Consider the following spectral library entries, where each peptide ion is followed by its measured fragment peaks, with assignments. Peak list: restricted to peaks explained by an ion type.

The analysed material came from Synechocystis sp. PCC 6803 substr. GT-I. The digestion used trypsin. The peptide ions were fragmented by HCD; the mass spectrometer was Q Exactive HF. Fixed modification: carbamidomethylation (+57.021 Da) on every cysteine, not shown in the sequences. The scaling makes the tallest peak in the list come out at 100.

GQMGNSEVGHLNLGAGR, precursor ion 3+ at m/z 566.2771
mz[993.562] = 29.5 [y10]
mz[894.490] = 63.1 [y9]
mz[837.465] = 14.6 [y8]
mz[756.371] = 74.0 [y15++]
mz[700.410] = 29.8 [y7]
mz[690.854] = 68.3 [y14++]
mz[682.341] = 10.5 [y14-NH3++]
mz[605.321] = 27.2 [y12++]
mz[587.327] = 32.5 [y6]
mz[473.283] = 10.6 [y5]
mz[419.238] = 11.7 [y8++]
mz[360.199] = 23.4 [y4]
mz[229.118] = 12.1 [internal-EV]
mz[201.123] = 12.5 [internal-EV-CO]
mz[186.087] = 100.0 [b2]
mz[175.119] = 28.4 [y1]
mz[169.061] = 49.5 [b2-NH3]
mz[129.066] = 24.3 [internal-GA]
Assignment confidence: confident, 99%

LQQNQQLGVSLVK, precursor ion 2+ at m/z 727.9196
mz[1213.690] = 67.7 [y11]
mz[1196.666] = 43.9 [y11-NH3]
mz[1085.632] = 54.4 [y10]
mz[971.588] = 24.8 [y9]
mz[954.566] = 12.1 [y9-NH3]
mz[843.529] = 34.3 [y8]
mz[826.505] = 13.3 [y8-NH3]
mz[723.341] = 10.2 [b6-NH3]
mz[715.471] = 47.1 [y7]
mz[662.372] = 23.7 [y12-H2O++]
mz[612.308] = 12.6 [b5]
mz[602.387] = 81.4 [y6]
mz[598.343] = 30.6 [y11-H2O++]
mz[595.281] = 18.1 [b5-NH3]
mz[545.365] = 12.0 [y5]
mz[484.251] = 10.4 [b4]
mz[446.297] = 59.0 [y4]
mz[371.167] = 16.7 [internal-QQN]
mz[370.208] = 20.5 [b3]
mz[359.266] = 14.1 [y3]
mz[257.125] = 16.0 [internal-QQ]
mz[246.181] = 38.9 [y2]
mz[243.109] = 18.2 [internal-QN]
mz[242.150] = 100.0 [b2]
mz[225.123] = 36.8 [b2-NH3]
mz[147.113] = 42.6 [y1]
mz[130.086] = 17.1 [y1-NH3]
mz[129.102] = 14.8 [y1-H2O]
mz[101.071] = 20.4 [immonium Q]
Assignment confidence: confident, 99%

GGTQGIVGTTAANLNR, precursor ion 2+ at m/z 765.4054
mz[1186.654] = 31.3 [y12]
mz[1129.633] = 11.7 [y11]
mz[1016.549] = 98.9 [y10]
mz[998.537] = 6.4 [y10-H2O]
mz[917.480] = 100.0 [y9]
mz[900.462] = 4.7 [y9-NH3]
mz[899.471] = 6.4 [y9-H2O]
mz[860.459] = 14.9 [y8]
mz[759.411] = 14.5 [y7]
mz[658.363] = 11.2 [y6]
mz[613.332] = 3.6 [b7]
mz[595.320] = 8.5 [b7-H2O]
mz[587.326] = 8.1 [y5]
mz[585.336] = 3.9 [a7]
mz[516.289] = 6.2 [y4]
mz[514.262] = 7.8 [b6]
mz[497.237] = 5.2 [b6-NH3]
mz[496.251] = 15.1 [b6-H2O]
mz[486.267] = 10.4 [a6]
mz[401.178] = 9.5 [b5]
mz[384.150] = 5.2 [b5-NH3]
mz[383.167] = 6.6 [b5-H2O]
mz[326.146] = 11.2 [b4-H2O]
mz[299.171] = 5.0 [internal-QGI]
mz[289.162] = 4.3 [y2]
mz[287.135] = 3.3 [internal-GTQ]
mz[230.114] = 4.6 [internal-TQ]
mz[216.098] = 5.9 [b3]
mz[212.103] = 6.3 [internal-TQ-H2O]
mz[198.088] = 9.8 [b3-H2O]
mz[175.119] = 5.3 [y1]
Assignment confidence: confident, 99%